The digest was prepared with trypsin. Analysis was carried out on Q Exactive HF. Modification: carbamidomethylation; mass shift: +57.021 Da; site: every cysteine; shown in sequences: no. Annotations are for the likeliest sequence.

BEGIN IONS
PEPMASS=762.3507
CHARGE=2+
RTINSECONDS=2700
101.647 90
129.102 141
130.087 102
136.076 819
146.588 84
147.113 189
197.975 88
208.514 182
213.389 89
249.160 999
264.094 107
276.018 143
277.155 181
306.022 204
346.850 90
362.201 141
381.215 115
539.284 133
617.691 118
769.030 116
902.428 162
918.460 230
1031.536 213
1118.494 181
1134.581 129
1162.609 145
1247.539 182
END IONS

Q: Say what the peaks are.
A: 249.160 (a2), 136.076 (imm(Y)), 147.113 (y1), 1247.539 (y11), 1118.494 (y10), 277.155 (b2), 902.428 (y8), 129.102 (y1-H2O), 539.284 (y5), 381.215 (y3), 130.087 (y1-NH3)

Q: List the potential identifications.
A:
  LYESEFDTSAAYK (confidence 0.99)

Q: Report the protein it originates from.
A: DmX-like protein 1 (DMXL1, Q9Y485), residues 1730 to 1742.

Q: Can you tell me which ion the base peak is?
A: mz=249.160; ion=a2; description=the first 2 residues (LY), charge 1+, minus CO

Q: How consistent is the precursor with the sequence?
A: That is an error of +2.7 ppm, since the calculated m/z is 762.3487.

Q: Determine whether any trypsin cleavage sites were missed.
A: None.